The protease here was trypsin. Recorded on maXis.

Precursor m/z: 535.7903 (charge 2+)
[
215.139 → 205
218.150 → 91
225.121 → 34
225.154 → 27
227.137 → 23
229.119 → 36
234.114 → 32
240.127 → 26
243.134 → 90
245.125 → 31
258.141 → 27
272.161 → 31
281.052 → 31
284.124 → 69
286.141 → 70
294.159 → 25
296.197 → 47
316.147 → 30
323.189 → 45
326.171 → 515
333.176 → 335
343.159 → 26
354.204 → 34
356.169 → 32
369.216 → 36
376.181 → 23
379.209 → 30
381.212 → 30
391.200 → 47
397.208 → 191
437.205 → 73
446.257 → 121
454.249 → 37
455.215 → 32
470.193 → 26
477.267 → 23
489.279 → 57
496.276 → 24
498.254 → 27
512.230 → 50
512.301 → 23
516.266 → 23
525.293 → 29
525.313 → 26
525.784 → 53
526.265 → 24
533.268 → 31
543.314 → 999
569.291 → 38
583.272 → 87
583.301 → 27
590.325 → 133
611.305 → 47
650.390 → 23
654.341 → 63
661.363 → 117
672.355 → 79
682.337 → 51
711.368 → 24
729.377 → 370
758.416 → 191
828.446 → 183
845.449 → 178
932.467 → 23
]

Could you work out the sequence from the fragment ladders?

Charge 2+ and m/z 535.7903 put the neutral mass of the precursor at 1069.566 Da.

From the C-terminus, the y series, with water plus one proton (19.018) as its origin:
y2 218.150: +199.132 = tentatively A + K, order unknown
y3 333.176: +115.026 = D
y4 446.257: +113.081 = L/I
y5 543.314: +97.057 = P
y6 672.355: +129.041 = E
y7 729.377: +57.022 = G
y8 828.446: +99.069 = V
From the final y ion to the full peptide (MH+): 242.13 = tentatively E + L/I, or K + N, order unknown

From these steps alone: (242.13 Da)VGEPLD(199.132 Da). I and L are not distinguished.

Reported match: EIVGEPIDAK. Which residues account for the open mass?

Gap 242.13 -> EI (242.127)
Gap 199.132 -> AK (199.132)
Calculated mass 1069.566 Da; observed 1069.566 Da.

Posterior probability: 0.99
Peak identities: 215.139 [a2], 218.150 [y2], 225.121 [b2-H2O], 229.119 [internal ID], 243.134 [b2], 272.161 [y5^2], 284.124 [internal GEP], 286.141 [internal VGE], 316.147 [y3-NH3], 326.171 [internal PID], 333.176 [y3], 381.212 [b4-H2O], 397.208 [internal GEPI], 446.257 [y4], 455.215 [internal EPID], 543.314 [y5], 654.341 [y6-H2O], 672.355 [y6], 711.368 [y7-H2O], 729.377 [y7], 828.446 [y8]